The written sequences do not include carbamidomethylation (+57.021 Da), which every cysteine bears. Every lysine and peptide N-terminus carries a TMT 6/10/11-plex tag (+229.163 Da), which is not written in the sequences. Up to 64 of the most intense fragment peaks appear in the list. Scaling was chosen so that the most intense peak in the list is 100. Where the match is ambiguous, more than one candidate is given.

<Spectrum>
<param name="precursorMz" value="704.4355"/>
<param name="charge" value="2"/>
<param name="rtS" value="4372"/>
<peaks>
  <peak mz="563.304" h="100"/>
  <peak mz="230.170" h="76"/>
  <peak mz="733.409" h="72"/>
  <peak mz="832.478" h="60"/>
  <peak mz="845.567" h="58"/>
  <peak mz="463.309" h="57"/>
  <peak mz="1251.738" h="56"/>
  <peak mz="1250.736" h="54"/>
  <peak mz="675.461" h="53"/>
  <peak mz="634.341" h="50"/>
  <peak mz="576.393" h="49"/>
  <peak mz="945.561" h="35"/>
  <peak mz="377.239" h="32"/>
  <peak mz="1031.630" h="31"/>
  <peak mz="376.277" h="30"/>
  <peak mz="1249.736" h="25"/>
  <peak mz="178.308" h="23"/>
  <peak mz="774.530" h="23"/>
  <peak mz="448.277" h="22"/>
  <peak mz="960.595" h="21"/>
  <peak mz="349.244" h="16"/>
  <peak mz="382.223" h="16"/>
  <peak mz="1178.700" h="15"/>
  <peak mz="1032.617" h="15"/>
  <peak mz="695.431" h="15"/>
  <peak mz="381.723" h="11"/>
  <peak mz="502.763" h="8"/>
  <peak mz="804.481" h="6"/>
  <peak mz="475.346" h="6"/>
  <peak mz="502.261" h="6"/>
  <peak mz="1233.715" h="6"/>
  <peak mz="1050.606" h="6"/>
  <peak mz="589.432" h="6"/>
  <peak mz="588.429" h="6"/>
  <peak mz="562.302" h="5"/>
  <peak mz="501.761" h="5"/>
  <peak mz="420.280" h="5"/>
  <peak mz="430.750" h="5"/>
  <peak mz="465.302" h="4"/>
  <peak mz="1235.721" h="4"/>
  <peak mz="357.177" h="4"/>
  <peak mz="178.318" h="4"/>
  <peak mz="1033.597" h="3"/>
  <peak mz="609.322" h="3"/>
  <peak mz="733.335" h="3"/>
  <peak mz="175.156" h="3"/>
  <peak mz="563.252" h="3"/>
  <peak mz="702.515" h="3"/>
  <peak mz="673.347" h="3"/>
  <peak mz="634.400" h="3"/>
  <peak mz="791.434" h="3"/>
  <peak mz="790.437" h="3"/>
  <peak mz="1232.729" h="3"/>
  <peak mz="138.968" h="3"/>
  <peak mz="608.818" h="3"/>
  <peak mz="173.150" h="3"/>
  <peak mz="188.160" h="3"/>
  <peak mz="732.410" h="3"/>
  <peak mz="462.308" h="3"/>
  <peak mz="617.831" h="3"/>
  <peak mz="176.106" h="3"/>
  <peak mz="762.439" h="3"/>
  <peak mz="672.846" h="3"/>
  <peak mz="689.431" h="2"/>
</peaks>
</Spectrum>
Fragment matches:
* 376.277 = y1
* 463.309 = y2
* 576.393 = y3
* 675.461 = y4
* 774.530 = y5
* 845.567 = y6
* 960.595 = y7
* 1031.630 = y8
* 377.239 = b1
* 448.277 = b2
* 563.304 = b3
* 634.341 = b4
* 733.409 = b5
* 832.478 = b6
* 945.561 = b7
* 349.244 = a1
* 420.280 = a2
* 804.481 = a6
* 695.431 = precursor-H2O²⁺
* 357.177 = ADAV internal
* 230.170 = cleaved tag
Sequence: FADAVVISK - 0.99
PTMs: only the fixed ones | Elemental formula: C60[13C]8H112N12[15N]2O17 | Calculated mass: 1406.8539 Da | Precursor mass error: +1.8 ppm | Matched intensity: 70% | Neutral mass: 1406.856 Da | Order taken from the database: none

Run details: Taxonomy: Arabidopsis thaliana. Experimental condition: strain: Col-4; material: seedlings; genotype: wild type; medium: half-strength Murashige and Skoog, 1% sucrose, agar; fraction: 5. Proteins were digested with trypsin. Acquired on Orbitrap Fusion Lumos with HCD.